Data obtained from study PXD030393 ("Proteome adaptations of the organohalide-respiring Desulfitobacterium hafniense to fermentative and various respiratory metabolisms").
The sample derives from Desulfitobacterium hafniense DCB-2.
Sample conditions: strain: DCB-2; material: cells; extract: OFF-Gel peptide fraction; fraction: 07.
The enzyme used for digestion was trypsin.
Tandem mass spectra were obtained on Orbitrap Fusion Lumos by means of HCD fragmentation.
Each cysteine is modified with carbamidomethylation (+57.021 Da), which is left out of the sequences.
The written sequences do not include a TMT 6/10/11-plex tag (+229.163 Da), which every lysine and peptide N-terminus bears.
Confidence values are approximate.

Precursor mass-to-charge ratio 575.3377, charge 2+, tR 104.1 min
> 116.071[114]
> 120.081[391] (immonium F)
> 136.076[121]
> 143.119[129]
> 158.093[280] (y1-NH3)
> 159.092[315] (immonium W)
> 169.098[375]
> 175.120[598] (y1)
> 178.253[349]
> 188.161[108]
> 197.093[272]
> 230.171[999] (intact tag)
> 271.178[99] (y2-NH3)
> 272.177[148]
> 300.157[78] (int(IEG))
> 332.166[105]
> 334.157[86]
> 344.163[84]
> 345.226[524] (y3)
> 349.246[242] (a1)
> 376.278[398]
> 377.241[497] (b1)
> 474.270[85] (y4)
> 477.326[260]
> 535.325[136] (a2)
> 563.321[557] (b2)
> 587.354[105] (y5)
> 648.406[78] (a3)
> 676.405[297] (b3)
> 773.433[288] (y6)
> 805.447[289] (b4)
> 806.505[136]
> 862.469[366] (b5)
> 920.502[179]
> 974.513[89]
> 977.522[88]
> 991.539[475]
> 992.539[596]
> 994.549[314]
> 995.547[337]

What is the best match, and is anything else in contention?
FWIEGLR (prob. 99%)

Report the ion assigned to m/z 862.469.
The annotation at m/z 862.469 is b5, which stands for the first 5 residues (FWIEG), charge 1+.

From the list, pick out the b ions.
b1, b2, b3, b4 and b5.